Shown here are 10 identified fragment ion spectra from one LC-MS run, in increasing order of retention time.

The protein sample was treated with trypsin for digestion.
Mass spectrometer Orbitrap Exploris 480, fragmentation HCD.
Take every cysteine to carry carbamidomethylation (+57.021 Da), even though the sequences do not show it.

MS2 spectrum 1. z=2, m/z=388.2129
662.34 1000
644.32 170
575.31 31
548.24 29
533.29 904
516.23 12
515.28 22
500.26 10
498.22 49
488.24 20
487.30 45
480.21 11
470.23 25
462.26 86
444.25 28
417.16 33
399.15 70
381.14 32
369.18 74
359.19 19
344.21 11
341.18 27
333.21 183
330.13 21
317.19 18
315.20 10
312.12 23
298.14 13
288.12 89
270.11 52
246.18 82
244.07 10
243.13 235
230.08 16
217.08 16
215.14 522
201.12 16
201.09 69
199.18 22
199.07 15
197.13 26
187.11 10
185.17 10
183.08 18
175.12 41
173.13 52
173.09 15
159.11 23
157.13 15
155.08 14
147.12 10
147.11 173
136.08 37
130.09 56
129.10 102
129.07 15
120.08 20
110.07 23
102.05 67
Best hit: IEAESVK, 99%
Calculated mass: 774.4123 Da
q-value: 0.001
Residues the ladder does not order: none
Annotated peaks: 102.05 Imm-E; 129.10 y1-H2O; 130.09 y1-NH3; 147.11 y1; 159.11 int. SV-CO; 173.09 int. EA-CO; 183.08 int. EA-H2O; 187.11 int. SV; 199.07 int. ES-H2O; 201.09 int. EA; 215.14 a2; 217.08 int. ES; 243.13 b2; 246.18 y2; 270.11 int. AES-H2O; 288.12 int. AES; 312.12 int. EAE-H2O; 315.20 y3-H2O; 330.13 int. EAE; 333.21 y3; 417.16 int. EAES; 444.25 y4-H2O; 462.26 y4; 515.28 y5-H2O; 533.29 y5; 644.32 y6-H2O; 662.34 y6

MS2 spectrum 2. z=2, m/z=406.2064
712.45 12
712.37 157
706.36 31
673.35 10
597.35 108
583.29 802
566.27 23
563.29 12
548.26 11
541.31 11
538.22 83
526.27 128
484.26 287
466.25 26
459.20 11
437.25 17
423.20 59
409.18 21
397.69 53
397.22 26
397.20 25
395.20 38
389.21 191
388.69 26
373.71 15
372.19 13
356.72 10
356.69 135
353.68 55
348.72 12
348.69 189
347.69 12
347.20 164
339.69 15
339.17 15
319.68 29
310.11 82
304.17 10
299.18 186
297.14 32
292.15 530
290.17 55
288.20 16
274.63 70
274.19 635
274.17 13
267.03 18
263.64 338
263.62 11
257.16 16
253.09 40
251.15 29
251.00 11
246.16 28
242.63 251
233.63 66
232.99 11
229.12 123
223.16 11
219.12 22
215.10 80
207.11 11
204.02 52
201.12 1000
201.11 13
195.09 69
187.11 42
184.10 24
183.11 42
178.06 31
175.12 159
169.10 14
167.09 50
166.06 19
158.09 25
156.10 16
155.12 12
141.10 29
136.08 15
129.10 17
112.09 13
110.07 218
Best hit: DLGHDVR, 99%
Calculated mass: 810.3984 Da
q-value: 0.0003
Residues the ladder does not order: none
Annotated peaks: 110.07 Imm-H; 112.09 Imm-R-NH3; 158.09 y1-NH3; 167.09 int. GH-CO; 175.12 y1; 187.11 int. DV-CO; 195.09 int. GH; 201.12 a2; 215.10 int. DV; 229.12 b2; 253.09 int. HD; 257.16 y2-NH3; 263.64 y4(2+); 274.19 y2; 292.15 y5(2+); 310.11 int. GHD; 339.69 y6-H2O(2+); 348.69 y6(2+); 372.19 y3-NH3; 389.21 y3; 395.20 a4; 397.20 parent-H2O(2+); 397.69 parent-NH3(2+); 409.18 int. GHDV; 423.20 b4; 526.27 y4; 538.22 b5; 566.27 y5-NH3; 583.29 y5

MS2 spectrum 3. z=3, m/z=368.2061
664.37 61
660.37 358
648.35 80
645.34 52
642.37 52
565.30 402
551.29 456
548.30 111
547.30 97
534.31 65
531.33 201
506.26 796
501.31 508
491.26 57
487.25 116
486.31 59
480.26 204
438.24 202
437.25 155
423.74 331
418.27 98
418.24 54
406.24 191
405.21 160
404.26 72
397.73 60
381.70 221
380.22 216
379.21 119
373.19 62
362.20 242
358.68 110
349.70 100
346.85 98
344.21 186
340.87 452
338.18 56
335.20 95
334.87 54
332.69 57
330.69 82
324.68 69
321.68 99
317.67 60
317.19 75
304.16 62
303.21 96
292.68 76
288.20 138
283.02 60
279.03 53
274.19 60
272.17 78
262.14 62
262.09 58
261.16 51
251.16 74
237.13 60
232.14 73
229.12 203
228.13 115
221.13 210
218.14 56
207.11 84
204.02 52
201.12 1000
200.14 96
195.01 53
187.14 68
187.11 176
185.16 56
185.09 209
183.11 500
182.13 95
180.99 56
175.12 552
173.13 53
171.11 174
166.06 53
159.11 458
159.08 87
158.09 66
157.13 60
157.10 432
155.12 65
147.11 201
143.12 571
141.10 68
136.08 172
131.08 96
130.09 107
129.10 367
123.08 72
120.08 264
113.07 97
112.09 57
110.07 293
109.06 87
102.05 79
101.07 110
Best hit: QVLNM(+15.99)PTKR, 99%
Calculated mass: 1101.5965 Da
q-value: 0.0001
Residues the ladder does not order: Q1-V2
Annotated peaks: 101.07 a1; 112.09 Imm-R-NH3; 158.09 y1-NH3; 175.12 y1; 200.14 a2; 228.13 b2; 251.16 y4(2+); 292.68 y5-CH4SO(2+); 303.21 y2; 324.68 y5(2+); 349.70 y6-CH4SO(2+); 362.20 parent-H2O(3+); 373.19 y6-NH3(2+); 381.70 y6(2+); 404.26 y3; 406.24 y7-CH4SO(2+); 437.25 b4-H2O; 438.24 y7(2+); 501.31 y4; 648.35 y5

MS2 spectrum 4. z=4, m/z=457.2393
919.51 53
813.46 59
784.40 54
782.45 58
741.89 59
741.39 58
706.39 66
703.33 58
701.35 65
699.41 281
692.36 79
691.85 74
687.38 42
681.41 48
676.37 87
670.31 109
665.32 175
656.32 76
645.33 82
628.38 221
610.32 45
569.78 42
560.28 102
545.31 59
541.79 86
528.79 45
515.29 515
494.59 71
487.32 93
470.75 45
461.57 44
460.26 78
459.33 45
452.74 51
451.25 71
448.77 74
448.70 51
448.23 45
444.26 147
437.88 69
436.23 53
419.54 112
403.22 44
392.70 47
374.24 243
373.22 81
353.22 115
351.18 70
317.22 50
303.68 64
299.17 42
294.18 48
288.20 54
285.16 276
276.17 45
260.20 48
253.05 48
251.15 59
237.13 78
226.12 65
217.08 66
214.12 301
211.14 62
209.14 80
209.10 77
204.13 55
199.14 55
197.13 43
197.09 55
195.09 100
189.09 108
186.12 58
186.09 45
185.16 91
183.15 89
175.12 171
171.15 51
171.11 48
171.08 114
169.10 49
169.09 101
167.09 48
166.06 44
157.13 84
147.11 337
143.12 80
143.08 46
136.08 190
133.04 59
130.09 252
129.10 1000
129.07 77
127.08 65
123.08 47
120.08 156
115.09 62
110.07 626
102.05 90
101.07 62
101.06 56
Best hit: TDKVYYHHTGHIGGIK, 99%
Calculated mass: 1824.9271 Da
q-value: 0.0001
Residues the ladder does not order: T1-D2, G10-H11
Annotated peaks: 110.07 Imm-H; 129.10 y1-H2O; 130.09 y1-NH3; 136.08 Imm-Y; 147.11 y1; 189.09 a2; 217.08 b2; 260.20 y2; 317.22 y3; 374.24 y4; 451.25 y9-H2O(2+); 452.74 parent-H2O(4+); 460.26 y9(2+); 461.57 y12(3+); 487.32 y5; 494.59 y13(3+); 528.79 y10(2+); 610.32 y11(2+); 670.31 b11(2+); 681.41 y7; 691.85 y12(2+); 692.36 y12(2+) iso1; 741.39 y13(2+); 741.89 y13(2+) iso1; 782.45 y8; 919.51 y9

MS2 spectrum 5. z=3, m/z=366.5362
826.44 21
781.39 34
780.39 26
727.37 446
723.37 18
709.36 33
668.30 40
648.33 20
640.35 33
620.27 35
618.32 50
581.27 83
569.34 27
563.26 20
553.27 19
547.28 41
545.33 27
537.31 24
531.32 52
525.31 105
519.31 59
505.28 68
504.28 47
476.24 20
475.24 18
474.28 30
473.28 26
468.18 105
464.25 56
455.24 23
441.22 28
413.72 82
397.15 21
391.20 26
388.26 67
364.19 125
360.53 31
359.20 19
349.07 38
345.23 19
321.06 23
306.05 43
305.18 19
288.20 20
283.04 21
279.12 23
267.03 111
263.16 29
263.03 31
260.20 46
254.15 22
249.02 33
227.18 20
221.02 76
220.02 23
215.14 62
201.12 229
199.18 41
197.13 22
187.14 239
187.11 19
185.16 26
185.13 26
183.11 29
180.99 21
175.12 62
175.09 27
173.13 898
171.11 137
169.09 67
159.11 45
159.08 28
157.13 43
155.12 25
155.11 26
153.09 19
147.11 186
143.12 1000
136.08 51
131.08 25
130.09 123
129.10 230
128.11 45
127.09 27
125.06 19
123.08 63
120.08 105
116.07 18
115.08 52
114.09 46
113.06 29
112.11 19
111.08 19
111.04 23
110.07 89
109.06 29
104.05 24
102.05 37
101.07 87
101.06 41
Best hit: GITVSDHGAIK, 99%
Calculated mass: 1096.5877 Da
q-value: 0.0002
Residues the ladder does not order: G1-I2, G8-A9
Annotated peaks: 110.07 Imm-H; 129.10 y1-H2O; 130.09 y1-NH3; 143.12 a2; 147.11 y1; 171.11 b2; 254.15 b3-H2O; 260.20 y2; 263.16 y5(2+); 360.53 parent-H2O(3+); 364.19 y7(2+); 388.26 y4; 397.15 int. SDHG; 413.72 y8(2+); 455.24 y9-H2O(2+); 464.25 y9(2+); 525.31 y5; 640.35 y6; 709.36 y7-H2O; 727.37 y7; 826.44 y8

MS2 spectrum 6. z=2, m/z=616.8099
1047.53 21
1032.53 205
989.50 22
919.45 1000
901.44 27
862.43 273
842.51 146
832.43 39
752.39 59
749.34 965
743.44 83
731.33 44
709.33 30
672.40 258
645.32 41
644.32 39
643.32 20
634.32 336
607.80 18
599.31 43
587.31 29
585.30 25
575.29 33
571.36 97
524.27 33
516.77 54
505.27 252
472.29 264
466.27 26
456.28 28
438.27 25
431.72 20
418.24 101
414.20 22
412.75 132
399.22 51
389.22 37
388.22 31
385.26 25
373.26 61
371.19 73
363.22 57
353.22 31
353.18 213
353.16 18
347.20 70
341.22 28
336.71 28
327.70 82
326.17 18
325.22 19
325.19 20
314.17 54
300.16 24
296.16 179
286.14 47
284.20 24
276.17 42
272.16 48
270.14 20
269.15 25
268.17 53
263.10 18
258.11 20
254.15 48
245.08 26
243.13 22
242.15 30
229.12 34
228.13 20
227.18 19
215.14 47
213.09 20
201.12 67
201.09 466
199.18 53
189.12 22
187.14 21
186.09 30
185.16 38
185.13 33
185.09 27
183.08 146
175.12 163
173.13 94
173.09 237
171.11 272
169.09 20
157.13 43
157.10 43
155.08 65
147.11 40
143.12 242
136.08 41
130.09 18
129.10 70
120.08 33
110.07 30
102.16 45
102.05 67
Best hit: EALGLDESAATR, 99%
Calculated mass: 1231.6044 Da
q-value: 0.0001
Residues the ladder does not order: E1-A2
Annotated peaks: 102.05 a1; 143.12 int. LG-CO; 157.13 int. AL-CO; 171.11 int. LG; 173.09 a2; 175.12 y1; 183.08 b2-H2O; 185.13 int. AL; 201.09 b2; 201.12 int. LD-CO; 229.12 int. LD; 242.15 int. ALG; 245.08 int. DE; 276.17 y2; 284.20 int. LGL; 286.14 int. GLD; 296.16 b3-H2O; 314.17 b3; 347.20 y3; 353.18 b4-H2O; 371.19 b4; 399.22 int. LGLD; 418.24 y4; 431.72 y8(2+); 466.27 b5-H2O; 505.27 y5; 516.77 y10(2+); 607.80 parent-H2O(2+); 634.32 y6; 731.33 y7-H2O; 749.34 y7; 862.43 y8; 901.44 y9-H2O; 919.45 y9; 1032.53 y10

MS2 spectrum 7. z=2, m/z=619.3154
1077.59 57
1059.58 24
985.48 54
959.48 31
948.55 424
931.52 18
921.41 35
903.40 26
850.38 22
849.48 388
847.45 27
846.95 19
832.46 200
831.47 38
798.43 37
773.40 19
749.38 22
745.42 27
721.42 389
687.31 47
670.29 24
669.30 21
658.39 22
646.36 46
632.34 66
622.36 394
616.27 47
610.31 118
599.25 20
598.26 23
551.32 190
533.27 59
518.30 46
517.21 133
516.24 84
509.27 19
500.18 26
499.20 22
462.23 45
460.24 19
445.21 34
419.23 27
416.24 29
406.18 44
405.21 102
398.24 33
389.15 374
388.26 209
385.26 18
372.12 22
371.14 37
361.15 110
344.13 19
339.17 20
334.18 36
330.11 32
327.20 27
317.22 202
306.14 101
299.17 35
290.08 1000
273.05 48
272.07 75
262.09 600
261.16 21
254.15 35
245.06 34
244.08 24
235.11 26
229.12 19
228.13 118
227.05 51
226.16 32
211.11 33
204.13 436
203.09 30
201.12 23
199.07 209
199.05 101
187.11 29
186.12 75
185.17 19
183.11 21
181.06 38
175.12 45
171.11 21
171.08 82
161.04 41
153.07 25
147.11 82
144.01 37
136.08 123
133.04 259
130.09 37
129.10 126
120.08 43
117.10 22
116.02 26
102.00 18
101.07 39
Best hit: CEVQVAYAIGK, 99%
Calculated mass: 1236.6173 Da
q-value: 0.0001
Residues the ladder does not order: none
Annotated peaks: 101.07 Imm-Q; 129.10 y1-H2O; 130.09 y1-NH3; 133.04 a1; 136.08 Imm-Y; 147.11 y1; 171.11 int. VA; 186.12 y2-H2O; 187.11 y2-NH3; 201.12 int. EV-CO; 204.13 y2; 211.11 int. EV-H2O; 228.13 int. VQ; 229.12 int. EV; 235.11 int. AY; 262.09 a2; 272.07 b2-H2O; 290.08 b2; 299.17 int. QVA; 306.14 int. AYA; 317.22 y3; 327.20 int. VQV; 334.18 int. VAY; 361.15 a3; 371.14 b3-H2O; 388.26 y4; 389.15 b3; 398.24 int. VQVA; 405.21 int. VAYA; 419.23 int. AYAI; 462.23 int. QVAY; 499.20 b4-H2O; 500.18 b4-NH3; 517.21 b4; 551.32 y5; 598.26 b5-H2O; 599.25 b5-NH3; 610.31 parent-H2O(2+); 616.27 b5; 622.36 y6; 669.30 b6-H2O; 670.29 b6-NH3; 687.31 b6; 721.42 y7; 832.46 y8-NH3; 849.48 y8; 850.38 b7; 903.40 b8-H2O; 921.41 b8; 931.52 y9-NH3; 948.55 y9; 1059.58 y10-H2O; 1077.59 y10

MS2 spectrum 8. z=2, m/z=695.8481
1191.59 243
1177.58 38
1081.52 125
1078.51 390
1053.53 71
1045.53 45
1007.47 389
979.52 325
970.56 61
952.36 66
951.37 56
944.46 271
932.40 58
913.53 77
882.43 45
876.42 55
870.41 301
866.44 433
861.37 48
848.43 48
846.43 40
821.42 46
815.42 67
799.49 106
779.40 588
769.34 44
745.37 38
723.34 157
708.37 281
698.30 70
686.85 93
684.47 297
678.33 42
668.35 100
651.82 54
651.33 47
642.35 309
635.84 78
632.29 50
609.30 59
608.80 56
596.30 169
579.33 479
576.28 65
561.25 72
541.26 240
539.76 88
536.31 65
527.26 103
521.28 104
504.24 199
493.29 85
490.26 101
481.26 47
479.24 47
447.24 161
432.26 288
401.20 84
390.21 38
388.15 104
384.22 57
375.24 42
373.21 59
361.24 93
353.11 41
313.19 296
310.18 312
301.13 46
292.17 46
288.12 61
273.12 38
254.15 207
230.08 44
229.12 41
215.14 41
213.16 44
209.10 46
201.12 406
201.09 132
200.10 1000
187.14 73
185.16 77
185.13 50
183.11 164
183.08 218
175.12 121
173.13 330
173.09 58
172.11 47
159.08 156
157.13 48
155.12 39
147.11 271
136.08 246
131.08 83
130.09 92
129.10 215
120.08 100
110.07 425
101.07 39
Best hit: AQIAHFFEHYK, 99%
Calculated mass: 1389.6830 Da
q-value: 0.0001
Residues the ladder does not order: A1-Q2
Annotated peaks: 101.07 Imm-Q; 110.07 Imm-H; 120.08 Imm-F; 129.10 y1-H2O; 130.09 y1-NH3; 136.08 Imm-Y; 147.11 y1; 157.13 int. IA-CO; 172.11 a2; 183.08 b2-NH3; 185.13 int. IA; 200.10 b2; 209.10 int. AH; 292.17 y2-H2O; 301.13 int. HY; 310.18 y2; 313.19 b3; 384.22 b4; 447.24 y3; 493.29 a5; 504.24 y7(2+); 521.28 b5; 539.76 y8(2+); 541.26 b9(2+); 561.25 int. HFFE; 576.28 y4; 596.30 y9(2+); 651.33 b6-NH3; 651.82 y10-NH3(2+); 668.35 b6; 686.85 parent-H2O(2+); 723.34 y5; 815.42 b7; 870.41 y6; 944.46 b8; 1007.47 y7; 1053.53 a9; 1078.51 y8; 1081.52 b9; 1191.59 y9

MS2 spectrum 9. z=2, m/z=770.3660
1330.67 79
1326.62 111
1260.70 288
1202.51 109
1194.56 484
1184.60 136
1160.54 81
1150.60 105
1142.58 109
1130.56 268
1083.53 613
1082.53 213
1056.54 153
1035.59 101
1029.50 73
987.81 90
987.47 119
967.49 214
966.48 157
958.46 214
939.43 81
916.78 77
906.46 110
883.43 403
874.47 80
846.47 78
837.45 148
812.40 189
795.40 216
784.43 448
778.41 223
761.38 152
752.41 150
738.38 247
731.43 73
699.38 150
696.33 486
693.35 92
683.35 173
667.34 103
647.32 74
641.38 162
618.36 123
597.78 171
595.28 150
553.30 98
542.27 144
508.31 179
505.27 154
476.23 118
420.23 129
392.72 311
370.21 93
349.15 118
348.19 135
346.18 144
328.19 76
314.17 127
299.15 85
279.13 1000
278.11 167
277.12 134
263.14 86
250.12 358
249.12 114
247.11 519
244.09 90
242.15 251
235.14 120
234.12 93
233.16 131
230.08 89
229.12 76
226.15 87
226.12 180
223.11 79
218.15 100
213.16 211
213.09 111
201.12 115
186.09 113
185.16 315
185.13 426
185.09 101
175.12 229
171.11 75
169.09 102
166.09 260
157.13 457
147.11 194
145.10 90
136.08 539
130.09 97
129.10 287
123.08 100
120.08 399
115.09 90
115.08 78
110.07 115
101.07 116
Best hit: VM(+15.99)VPSASQFTPM(+15.99)GR, 90%
Calculated mass: 1538.7221 Da
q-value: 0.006
Residues the ladder does not order: V1-M2, P4-A6, S7-T10, P11-G13
Annotated peaks: 101.07 Imm-Q; 120.08 Imm-F; 175.12 y1; 247.11 b2; 346.18 b3; 476.23 y4; 597.78 y11(2+); 647.32 y12(2+); 939.43 y8; 1130.56 y11-CH4SO; 1194.56 y11

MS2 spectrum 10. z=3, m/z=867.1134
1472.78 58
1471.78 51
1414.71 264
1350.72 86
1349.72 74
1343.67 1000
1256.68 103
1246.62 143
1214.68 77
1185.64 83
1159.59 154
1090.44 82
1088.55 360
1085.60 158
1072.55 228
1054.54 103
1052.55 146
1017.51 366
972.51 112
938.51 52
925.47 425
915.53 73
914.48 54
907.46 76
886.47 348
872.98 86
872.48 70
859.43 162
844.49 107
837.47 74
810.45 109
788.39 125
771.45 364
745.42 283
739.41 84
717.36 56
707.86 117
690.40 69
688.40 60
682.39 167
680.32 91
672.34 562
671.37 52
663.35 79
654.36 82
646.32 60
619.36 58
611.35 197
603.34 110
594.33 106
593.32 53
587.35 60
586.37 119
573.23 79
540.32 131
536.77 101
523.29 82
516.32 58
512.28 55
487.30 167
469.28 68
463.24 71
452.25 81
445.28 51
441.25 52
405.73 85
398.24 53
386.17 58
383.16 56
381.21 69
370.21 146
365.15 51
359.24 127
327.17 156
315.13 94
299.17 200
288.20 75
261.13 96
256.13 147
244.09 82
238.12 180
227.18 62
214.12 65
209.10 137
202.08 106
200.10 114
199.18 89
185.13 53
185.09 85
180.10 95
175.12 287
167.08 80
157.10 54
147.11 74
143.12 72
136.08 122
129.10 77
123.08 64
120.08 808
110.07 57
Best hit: QAVVAAAAGADFIAPSAAMDGQVQAIR, 99%
Calculated mass: 2598.3224 Da
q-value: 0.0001
Residues the ladder does not order: Q1-A2, G21-Q22
Annotated peaks: 120.08 Imm-F; 157.10 int. PS-CO; 167.08 int. PS-H2O; 175.12 y1; 185.09 int. PS; 185.13 int. IA; 200.10 b2; 214.12 int. AAA; 238.12 int. APS-H2O; 244.09 int. GAD; 256.13 int. APS; 288.20 y2; 299.17 b3; 315.13 int. AGAD; 327.17 int. APSA; 359.24 y3; 381.21 b4-NH3; 398.24 b4; 452.25 b5-NH3; 469.28 b5; 487.30 y4; 523.29 b6-NH3; 540.32 b6; 573.23 int. PSAAMD; 586.37 y5; 594.33 b7-NH3; 611.35 b7; 672.34 y13(2+); 682.39 b8; 707.86 y14(2+); 739.41 b9; 771.45 y7; 810.45 b10; 886.47 y8; 907.46 b11-H2O; 925.47 b11; 1017.51 y9; 1054.54 b12-H2O; 1072.55 b12; 1088.55 y10; 1159.59 y11; 1185.64 b13; 1246.62 y12; 1343.67 y13; 1414.71 y14